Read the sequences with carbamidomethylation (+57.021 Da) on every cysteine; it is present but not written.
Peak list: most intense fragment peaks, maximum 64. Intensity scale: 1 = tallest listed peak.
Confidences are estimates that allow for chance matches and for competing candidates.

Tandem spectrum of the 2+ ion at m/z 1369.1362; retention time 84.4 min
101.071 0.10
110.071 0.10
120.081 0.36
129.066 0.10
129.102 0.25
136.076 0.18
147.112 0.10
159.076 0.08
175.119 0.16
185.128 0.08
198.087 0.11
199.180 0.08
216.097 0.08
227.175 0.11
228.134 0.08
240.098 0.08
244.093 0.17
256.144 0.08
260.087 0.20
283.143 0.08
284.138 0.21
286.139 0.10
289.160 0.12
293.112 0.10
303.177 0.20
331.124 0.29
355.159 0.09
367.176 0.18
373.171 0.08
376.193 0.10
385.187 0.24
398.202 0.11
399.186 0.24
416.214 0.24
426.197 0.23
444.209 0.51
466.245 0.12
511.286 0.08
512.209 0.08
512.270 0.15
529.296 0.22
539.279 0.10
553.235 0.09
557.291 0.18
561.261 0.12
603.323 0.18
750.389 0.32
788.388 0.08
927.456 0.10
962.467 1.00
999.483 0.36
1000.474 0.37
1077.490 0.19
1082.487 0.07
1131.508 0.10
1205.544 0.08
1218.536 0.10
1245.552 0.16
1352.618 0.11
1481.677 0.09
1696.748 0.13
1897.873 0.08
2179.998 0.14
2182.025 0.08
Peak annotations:
- 175.119: y(1) +R
- 289.160: y(3) +GG
- 376.193: y(4) +S
- 603.323: y(7) +GGL
- 750.389: y(8) +F
- 962.467: y(10) +PD
- 1077.490: y(11) +D
- 1205.544: y(12) +Q
- 1352.618: y(13) +F
- 1696.748: y(16) +SEQ
- 2179.998: y(20)
- 159.076: b(2) +AS
- 216.097: b(3) +G
- 331.124: b(4) +D
- 444.209: b(5) +L
- 557.291: b(6) +I
- 198.087: b(3)-H2O
- 426.197: b(5)-H2O
- 539.279: b(6)-H2O
- 416.214: a(5)
- 529.296: a(6)
- 199.180: int LI-CO
- 227.175: int LI
- 228.134: int GGL
- 244.093: int QD
- 256.144: int PW-CO
- 260.087: int SGD
- 284.138: int PW
- 286.139: int GDL
- 367.176: int PWT-H2O
- 373.171: int SGDL
- 385.187: int PWT
- 101.071: imm(Q)
- 120.081: imm(F)
Sequences that fit:
* ASGDLIPWTVSEQFQDPDFGGLSGGR picked at isotope +1, fairly high
Formula: C121H178N32O41 | Bond coverage: 15 of 25 | Observed mass: 2736.258 Da (M+1 peak)

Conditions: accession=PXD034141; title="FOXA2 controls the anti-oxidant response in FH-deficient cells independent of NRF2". Taxon: Mus musculus. Sample conditions: strain: Fh1-/- clone 1 cell line; material: cells; genotype: Fh1 knockout; time: 48 hours culture; extract: RIME immunoprecipitation, on-bead tryptic digest. Enzymatic digestion was performed using trypsin. Data were collected with HCD fragmentation on Q Exactive HF.